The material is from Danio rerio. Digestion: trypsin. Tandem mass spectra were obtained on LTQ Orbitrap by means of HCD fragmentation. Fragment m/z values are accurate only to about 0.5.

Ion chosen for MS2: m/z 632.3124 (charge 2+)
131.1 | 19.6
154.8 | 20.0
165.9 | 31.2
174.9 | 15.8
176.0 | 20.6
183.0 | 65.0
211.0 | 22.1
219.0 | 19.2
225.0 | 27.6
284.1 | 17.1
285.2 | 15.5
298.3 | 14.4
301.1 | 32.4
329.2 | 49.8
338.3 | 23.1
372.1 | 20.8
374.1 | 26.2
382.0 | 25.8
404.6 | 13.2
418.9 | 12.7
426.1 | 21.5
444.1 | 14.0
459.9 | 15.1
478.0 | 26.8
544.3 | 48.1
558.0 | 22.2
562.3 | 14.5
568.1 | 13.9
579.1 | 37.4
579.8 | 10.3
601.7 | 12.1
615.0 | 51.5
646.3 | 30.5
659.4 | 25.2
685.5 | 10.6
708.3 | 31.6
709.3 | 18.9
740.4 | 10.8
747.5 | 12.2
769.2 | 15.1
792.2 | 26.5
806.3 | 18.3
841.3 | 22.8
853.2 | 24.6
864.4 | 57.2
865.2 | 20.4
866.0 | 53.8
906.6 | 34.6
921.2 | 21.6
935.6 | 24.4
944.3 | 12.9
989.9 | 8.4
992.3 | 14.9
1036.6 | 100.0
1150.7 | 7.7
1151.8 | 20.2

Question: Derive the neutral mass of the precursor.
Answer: The neutral mass is 1262.610 Da, from (m/z − 1.00728) × 2.

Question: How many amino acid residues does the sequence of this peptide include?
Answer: A total of 12 residues.

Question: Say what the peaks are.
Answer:
ion	m/z
y10	1036.6
y8	864.4
b3	329.2
y5	579.1
a3	301.1
y6	708.3
y3-NH3	374.1
y9	935.6
b2-NH3	211.0
y8 13C	865.2
y6 13C	709.3
y5-NH3	562.3
b7	685.5
y11	1150.7

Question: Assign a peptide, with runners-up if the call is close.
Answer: {"LNTAGVESTSER": "very strong"}

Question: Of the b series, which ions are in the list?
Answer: b3 and b7.

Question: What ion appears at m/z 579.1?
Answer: The ion at m/z 579.1 is y5, corresponding to the last 5 residues (STSER), charge 1+.

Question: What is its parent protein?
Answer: Cullin-9 isoform X1 (cul9, A0AC58H3W0), residues 294 to 305.